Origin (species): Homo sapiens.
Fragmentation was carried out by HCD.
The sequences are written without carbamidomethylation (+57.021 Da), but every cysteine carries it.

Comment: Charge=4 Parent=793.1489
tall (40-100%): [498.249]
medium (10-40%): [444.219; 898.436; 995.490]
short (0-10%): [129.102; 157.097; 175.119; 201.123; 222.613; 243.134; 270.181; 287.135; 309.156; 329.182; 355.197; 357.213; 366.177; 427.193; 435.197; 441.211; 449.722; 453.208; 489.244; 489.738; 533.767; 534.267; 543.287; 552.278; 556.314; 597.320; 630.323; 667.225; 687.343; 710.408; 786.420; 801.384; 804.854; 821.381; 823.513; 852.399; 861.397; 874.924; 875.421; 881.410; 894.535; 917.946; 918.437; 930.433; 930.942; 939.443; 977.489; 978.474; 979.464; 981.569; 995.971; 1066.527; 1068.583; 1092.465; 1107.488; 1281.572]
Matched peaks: y1 +R = 175.119, y4 +PGD = 444.219, y4++ = 222.613, y5 +V = 543.287, y6 +S = 630.323, y7 +G = 687.343, y8 +N = 801.384, y9 +P = 898.436, y9++ = 449.722, y10 +P = 995.490, y10++ = 498.249, y11 +A = 1066.527, y11++ = 533.767, b12 = 1281.572, b16++ = 874.924, b17++ +E = 939.443, y4-NH3 = 427.193, y9-NH3 = 881.410, y9-NH3++ = 441.211, y10-H2O++ = 489.244, y10-NH3++ = 489.738, b17-H2O++ = 930.433, internal LS = 201.123, internal IE = 243.134, internal SQA = 287.135, internal PPN = 309.156, internal LSQ = 329.182, internal PEK = 355.197, internal PPNG = 366.177, internal PPNGS = 453.208, internal PPNGSV = 552.278, internal PEKIE = 597.320, internal PEKIEI = 710.408, b16++ iso1 = 875.421, b17-H2O++ iso1 = 930.942
Suggested sequence: VLSQAM[+15.9949]VMCASSPEKIEILAPPNGSVPGDR
Confidence: uncertain, 45%
Also possible: VLSQAMVM[+15.9949]CASSPEKIEILAPPNGSVPGDR (uncertain, 45%)
Same sequence; the site is what is uncertain.
Protein: Aminoacyl tRNA synthase complex-interacting multifunctional protein 1 (AIMP1, Q12904); Residues: 221-250